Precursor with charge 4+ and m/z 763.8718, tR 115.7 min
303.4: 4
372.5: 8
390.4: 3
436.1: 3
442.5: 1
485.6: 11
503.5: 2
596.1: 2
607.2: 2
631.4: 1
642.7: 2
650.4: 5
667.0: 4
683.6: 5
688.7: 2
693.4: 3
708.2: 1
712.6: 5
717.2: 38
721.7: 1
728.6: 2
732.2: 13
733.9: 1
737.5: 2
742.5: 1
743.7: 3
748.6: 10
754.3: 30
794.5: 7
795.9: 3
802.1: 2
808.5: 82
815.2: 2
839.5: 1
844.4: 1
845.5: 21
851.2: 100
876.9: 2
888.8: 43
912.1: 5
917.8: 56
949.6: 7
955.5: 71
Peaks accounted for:
436.1 → y(5) 2+
607.2 → y(8) 2+
642.7 → y(9) 2+
815.2 → y(12) 2+
650.4 → y(14) 3+
808.5 → y(18) 3+
851.2 → y(19) 3+
888.8 → y(20) 3+
917.8 → y(21) 3+
955.5 → y(22) 3+
303.4 → b(2)
390.4 → b(3)
503.5 → b(4)
794.5 → b(6)
748.6 → y(11)-H2O 2+
372.5 → b(3)-H2O
Plausible peptides:
  [Acetyl]-M[Oxidation]LSLQYPDVYRDETAVQDYHGHK[TMT6plex] (very high)
Monoisotopic mass: 3051.4599 Da
Error: -0.6 ppm
Share of listed intensity explained: 70%
Bond coverage: 11 of 22
Measured neutral mass: 3051.458 Da

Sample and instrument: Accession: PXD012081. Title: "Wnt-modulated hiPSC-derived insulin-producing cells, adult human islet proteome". Taxonomy: Homo sapiens. Digestion enzyme: trypsin. Spectra were acquired by CID fragmentation; the instrument was Orbitrap Fusion. Expect fragment mass errors of up to 0.5 m/z.